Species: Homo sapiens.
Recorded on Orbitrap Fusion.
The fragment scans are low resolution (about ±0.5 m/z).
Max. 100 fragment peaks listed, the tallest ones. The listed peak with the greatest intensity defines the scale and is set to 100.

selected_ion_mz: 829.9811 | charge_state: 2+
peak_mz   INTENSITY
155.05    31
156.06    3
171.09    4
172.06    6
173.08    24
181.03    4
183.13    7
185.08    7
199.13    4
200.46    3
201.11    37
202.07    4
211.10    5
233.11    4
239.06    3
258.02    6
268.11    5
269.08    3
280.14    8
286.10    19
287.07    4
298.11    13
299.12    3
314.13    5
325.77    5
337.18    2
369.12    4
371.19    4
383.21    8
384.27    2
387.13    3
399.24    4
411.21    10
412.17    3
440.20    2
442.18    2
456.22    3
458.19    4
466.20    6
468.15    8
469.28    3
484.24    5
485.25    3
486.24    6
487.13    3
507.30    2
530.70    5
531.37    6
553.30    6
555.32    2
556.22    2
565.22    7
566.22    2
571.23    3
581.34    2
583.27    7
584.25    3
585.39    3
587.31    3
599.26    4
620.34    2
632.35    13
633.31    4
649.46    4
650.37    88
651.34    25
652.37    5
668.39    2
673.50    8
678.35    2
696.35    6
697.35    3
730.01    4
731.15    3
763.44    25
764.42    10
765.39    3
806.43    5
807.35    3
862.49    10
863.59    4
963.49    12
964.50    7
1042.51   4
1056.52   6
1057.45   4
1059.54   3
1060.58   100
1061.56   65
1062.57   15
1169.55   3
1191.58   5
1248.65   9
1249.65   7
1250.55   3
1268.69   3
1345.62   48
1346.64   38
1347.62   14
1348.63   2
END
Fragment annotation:
185.08 y1 +R(+10.01)
286.10 y2 +T
399.24 y3 +L
456.22 y4 +G
553.30 y5 +P
650.37 y6 +P
763.44 y7 +I
862.49 y8 +V
963.49 y9 +T
1060.58 y10 +P
1191.58 y11 +M
1248.65 y12 +G
1345.62 y13 +P
201.11 b2 +TV
314.13 b3 +I
411.21 b4 +P
468.15 b5 +G
599.26 b6 +M
696.35 b7 +P
268.11 y2-H2O
632.35 y6-H2O
1042.51 y10-H2O
183.13 b2-H2O
581.34 b6-H2O
678.35 b7-H2O
173.08 a2
383.21 a4
440.20 a5
571.23 a6
668.39 a7
412.17 b4+i
469.28 b5+i
651.34 y6+i
697.35 b7+i
764.42 y7+i
863.59 y8+i
964.50 y9+i
1061.56 y10+i
1249.65 y12+i
1346.64 y13+i
Possible identities:
  TVIPGMPTVIPPGLTR(+10.01)	very high
Modifications: a heavy SILAC label on R16 | Formula: C69[13C]6H129N15[15N]4O20S | Calculated mass: 1657.9465 Da | Explained intensity: 69% | Bonds covered: 14 of 15 | Protein: Splicing factor 1 (SF1, Q15637) | Position in protein: 31-46 | Organism: Homo sapiens | Neutral mass: 1657.948 Da | Stretches of unproven order: T1-V2